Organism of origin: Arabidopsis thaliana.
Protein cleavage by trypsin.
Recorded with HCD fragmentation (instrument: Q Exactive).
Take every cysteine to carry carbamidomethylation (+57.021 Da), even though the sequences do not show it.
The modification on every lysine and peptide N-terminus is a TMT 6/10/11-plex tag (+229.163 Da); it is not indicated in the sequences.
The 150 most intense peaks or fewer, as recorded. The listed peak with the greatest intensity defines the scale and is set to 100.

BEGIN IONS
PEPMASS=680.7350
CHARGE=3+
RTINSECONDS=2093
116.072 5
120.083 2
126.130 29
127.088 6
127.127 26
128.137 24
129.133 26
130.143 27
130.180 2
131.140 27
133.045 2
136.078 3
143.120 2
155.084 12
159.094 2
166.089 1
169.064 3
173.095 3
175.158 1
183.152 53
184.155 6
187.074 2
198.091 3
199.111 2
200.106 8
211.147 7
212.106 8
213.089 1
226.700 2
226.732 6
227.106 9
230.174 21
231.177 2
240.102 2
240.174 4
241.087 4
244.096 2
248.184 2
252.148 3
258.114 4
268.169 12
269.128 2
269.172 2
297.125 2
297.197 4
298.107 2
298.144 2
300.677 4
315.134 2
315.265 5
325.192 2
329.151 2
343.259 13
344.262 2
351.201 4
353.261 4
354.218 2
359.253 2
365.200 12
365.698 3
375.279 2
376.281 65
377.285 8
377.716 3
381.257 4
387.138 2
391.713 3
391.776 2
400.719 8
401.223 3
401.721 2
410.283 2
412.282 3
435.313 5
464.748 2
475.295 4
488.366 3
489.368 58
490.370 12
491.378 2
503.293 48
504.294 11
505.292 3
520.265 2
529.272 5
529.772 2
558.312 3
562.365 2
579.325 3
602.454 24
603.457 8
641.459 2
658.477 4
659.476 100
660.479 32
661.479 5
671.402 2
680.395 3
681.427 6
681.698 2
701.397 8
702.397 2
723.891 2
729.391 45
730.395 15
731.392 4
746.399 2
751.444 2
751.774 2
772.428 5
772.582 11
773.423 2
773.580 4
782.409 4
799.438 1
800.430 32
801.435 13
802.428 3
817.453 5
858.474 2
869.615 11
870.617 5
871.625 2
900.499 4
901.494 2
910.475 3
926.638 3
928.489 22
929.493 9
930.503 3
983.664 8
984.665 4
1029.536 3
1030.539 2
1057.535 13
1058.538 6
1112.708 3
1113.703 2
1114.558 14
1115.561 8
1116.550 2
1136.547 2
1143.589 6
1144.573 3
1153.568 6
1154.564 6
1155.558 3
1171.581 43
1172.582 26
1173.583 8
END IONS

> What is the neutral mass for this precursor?
Applying (m/z − 1.00728) × 3 yields 2039.183 Da.

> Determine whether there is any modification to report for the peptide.
No.

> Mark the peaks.
reporter	126.130
int(GP-CO)	127.088
reporter	127.127
reporter	128.137
reporter	129.133
reporter	130.143
reporter	131.140
imm(C(cam))	133.045
int(GP)	155.084
int(EG-H2O)	169.064
int(PI-CO)	183.152
int(PI-CO) 13C	184.155
int(EG)	187.074
int(PE-CO)	199.111
int(AQ)	200.106
int(PI)	211.147
int(GGP)	212.106
int(PE)	227.106
intact tag	230.174
intact tag 13C	231.177
int(QE-H2O)	240.102
int(EGG)	244.096
int(QE)	258.114
int(GPI)	268.169
int(GPI) 13C	269.172
int(QEG-H2O)	297.125
int(PEA)	298.144
int(QEG)	315.134
a1	315.265
int(GGPI)	325.192
int(EAQ)	329.151
b1	343.259
b1 13C	344.262
y1-NH3	359.253
y1	376.281
y1 13C	377.285
int(PIGL)	381.257
int(CPE)	387.138
y6(2+)	435.313
a2	475.295
y2	489.368
y2 13C	490.370
y2 13C2	491.378
b2	503.293
b2 13C	504.294
b2 13C2	505.292
y3	602.454
y3 13C	603.457
y4-H2O	641.459
y4	659.476
y4 13C	660.479
y4 13C2	661.479
a4	701.397
a4 13C	702.397
b4	729.391
b4 13C	730.395
b4 13C2	731.392
a5	772.428
a5 13C	773.423
b5	800.430
b5 13C	801.435
b5 13C2	802.428
y6	869.615
y6 13C	870.617
y6 13C2	871.625
a6	900.499
a6 13C	901.494
b6-H2O	910.475
y7	926.638
b6	928.489
b6 13C	929.493
b6 13C2	930.503
y8	983.664
y8 13C	984.665
a7	1029.536
a7 13C	1030.539
b7	1057.535
b7 13C	1058.538
y9	1112.708
y9 13C	1113.703
b8	1114.558
b8 13C	1115.561
b8 13C2	1116.550
a9	1143.589
a9 13C	1144.573
b9-H2O	1153.568
b9-H2O 13C	1154.564
b9-H2O 13C2	1155.558
b9	1171.581
b9 13C	1172.582
b9 13C2	1173.583

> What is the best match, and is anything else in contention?
* ICPEAQEGGPIGLIK - secure

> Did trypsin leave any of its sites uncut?
No site was missed.

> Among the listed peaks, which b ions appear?
b1, b2, b4, b5, b6, b7, b8 and b9.

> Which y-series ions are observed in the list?
y1, y2, y3, y4, y6, y7, y8 and y9.